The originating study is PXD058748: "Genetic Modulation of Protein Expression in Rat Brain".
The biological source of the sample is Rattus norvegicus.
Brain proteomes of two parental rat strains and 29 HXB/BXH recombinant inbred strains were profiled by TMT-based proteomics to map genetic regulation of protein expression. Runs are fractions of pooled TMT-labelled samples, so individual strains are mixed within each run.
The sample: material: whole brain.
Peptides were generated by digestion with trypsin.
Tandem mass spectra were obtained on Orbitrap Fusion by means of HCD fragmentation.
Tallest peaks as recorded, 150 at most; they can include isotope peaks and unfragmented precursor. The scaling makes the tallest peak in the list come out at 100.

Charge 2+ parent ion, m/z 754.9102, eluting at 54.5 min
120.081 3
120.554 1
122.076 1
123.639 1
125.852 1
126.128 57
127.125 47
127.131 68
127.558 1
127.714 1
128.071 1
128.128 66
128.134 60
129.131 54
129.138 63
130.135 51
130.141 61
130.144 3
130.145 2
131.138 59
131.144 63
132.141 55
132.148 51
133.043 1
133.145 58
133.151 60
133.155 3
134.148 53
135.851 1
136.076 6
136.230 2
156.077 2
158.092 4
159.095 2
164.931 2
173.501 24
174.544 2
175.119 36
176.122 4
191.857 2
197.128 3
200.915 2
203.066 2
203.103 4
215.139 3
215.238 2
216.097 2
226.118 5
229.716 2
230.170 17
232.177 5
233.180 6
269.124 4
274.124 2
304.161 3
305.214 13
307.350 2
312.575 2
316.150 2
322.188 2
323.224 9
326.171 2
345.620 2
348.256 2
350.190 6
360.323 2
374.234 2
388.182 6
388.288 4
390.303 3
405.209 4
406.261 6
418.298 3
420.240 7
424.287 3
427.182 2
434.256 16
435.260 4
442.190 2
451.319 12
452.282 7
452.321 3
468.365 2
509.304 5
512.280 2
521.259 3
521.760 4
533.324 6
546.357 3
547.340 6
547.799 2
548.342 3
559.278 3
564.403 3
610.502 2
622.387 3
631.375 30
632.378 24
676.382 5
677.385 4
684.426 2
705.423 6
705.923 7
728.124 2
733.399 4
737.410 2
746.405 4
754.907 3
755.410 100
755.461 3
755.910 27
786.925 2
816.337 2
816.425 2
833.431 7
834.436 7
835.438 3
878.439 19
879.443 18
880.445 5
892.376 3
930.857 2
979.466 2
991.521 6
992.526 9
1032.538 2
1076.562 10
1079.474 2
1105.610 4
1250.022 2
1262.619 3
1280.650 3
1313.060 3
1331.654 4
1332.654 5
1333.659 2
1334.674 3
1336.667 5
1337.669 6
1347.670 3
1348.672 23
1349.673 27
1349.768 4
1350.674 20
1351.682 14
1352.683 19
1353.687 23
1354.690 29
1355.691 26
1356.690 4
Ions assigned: 126.13 = tag reporter; 127.13 = tag reporter; 127.13 = tag reporter; 128.13 = tag reporter; 128.13 = tag reporter; 129.13 = tag reporter; 129.14 = tag reporter; 130.14 = tag reporter; 130.14 = tag reporter; 130.14 = tag reporter; 130.15 = tag reporter; 131.14 = tag reporter; 131.14 = tag reporter; 132.14 = tag reporter; 132.15 = tag reporter; 133.15 = tag reporter; 133.15 = tag reporter; 133.16 = tag reporter; 134.15 = tag reporter; 158.09 = y1-NH3; 175.12 = y1; 176.12 = y1 iso1; 304.16 = y2; 305.21 = tag ion; 316.15 = internal-SDL; 388.18 = y3-NH3; 405.21 = y3; 406.26 = a1; 434.26 = b1; 435.26 = b1 iso1; 547.34 = b2; 548.34 = b2 iso1; 631.38 = y5; 632.38 = y5 iso1; 676.38 = b3; 677.39 = b3 iso1; 746.41 = y6; 754.91 = precursor²⁺; 833.43 = y7; 878.44 = b5; 879.44 = b5 iso1; 880.45 = b5 iso2; 991.52 = b6
Best candidate: (+304.21)-ELESDLITER (confidence 99%)
PTMs: a TMTpro tag on the N-terminus
Molecular formula: C58[13C]7H110N14[15N]2O24
Monoisotopic mass: 1507.8054 Da
Explained intensity: 64%
Backbone bonds with an ion: 9 of 9
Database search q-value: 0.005
Protein's organism: Rattus norvegicus
Observed mass: 1507.806 Da